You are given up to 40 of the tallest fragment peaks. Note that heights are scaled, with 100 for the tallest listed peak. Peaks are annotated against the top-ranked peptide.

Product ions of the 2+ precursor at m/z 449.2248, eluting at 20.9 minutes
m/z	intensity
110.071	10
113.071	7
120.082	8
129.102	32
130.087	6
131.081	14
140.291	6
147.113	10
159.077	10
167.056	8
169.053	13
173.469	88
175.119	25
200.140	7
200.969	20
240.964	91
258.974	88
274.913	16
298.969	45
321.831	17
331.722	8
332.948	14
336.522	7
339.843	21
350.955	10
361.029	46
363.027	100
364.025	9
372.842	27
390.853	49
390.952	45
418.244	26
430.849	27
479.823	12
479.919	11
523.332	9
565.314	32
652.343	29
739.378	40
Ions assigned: 175.12 -> y1; 418.24 -> y3; 565.31 -> y4; 652.34 -> y5; 739.38 -> y6; 159.08 -> b2; 131.08 -> a2; 120.08 -> F immonium
Plausible peptides:
1. GTSSFGK[Carboxymethyl]R, probability 0.75

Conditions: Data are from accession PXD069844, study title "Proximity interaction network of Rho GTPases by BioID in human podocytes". Sample species: Homo sapiens. The sample: material: immortalized podocytes, streptavidin pulldown; treatment: BioID bait Rac1; genotype: nucleotide-free mutant. The protease used was trypsin. Spectra were acquired on Orbitrap Fusion.